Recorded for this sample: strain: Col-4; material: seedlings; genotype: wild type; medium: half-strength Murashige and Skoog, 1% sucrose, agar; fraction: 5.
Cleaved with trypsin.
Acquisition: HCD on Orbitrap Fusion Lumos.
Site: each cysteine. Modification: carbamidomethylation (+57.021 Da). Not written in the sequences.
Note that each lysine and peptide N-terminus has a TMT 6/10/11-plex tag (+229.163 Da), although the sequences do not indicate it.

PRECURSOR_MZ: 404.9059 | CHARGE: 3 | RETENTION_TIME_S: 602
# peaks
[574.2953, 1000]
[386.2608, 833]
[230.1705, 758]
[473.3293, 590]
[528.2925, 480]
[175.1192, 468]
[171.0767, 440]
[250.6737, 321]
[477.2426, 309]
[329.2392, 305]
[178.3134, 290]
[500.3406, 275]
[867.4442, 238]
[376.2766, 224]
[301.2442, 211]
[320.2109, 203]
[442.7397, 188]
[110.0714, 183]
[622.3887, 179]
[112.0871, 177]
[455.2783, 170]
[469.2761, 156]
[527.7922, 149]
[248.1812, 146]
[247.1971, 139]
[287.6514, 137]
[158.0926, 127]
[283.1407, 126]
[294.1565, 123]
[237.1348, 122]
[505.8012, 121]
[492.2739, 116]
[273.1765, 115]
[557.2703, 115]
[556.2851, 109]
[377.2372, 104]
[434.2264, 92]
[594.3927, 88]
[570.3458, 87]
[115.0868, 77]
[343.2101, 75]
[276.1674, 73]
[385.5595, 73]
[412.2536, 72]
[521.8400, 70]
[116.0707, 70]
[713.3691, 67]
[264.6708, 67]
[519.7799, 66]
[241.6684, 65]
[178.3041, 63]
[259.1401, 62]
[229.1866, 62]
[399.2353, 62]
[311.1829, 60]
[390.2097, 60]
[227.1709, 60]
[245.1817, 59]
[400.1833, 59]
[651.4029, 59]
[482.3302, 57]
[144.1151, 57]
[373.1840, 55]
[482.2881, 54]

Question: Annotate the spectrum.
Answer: 175.1192 (y(1) +R), 276.1674 (y(2) +T), 390.2097 (y(3) +N), 477.2426 (y(4) +S), 574.2953 (y(5) +P), 287.6514 (y(5) 2+), 442.7397 (y(8) 2+ +GPR), 329.2392 (b(1) +V), 386.2608 (b(2) +G), 320.2109 (b(4) 2+ +PR), 412.2536 (b(6) 2+ +PS), 469.2761 (b(7) 2+ +N), 158.0926 (y(1)-NH3), 259.1401 (y(2)-NH3), 373.1840 (y(3)-NH3), 556.2851 (y(5)-H2O), 557.2703 (y(5)-NH3), 713.3691 (y(6)-NH3), 867.4442 (y(8)-NH3), 434.2264 (y(8)-NH3 2+), 622.3887 (b(4)-NH3), 301.2442 (a(1)), 311.1829 (int. GPR), 400.1833 (int. PSNT), 112.0871 (imm(R-NH3)), 230.1705 (tag ion)

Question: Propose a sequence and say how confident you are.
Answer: VGPRPSNTR (confidence 99%)

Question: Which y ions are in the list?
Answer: y1, y2, y3, y4, y5 and y8.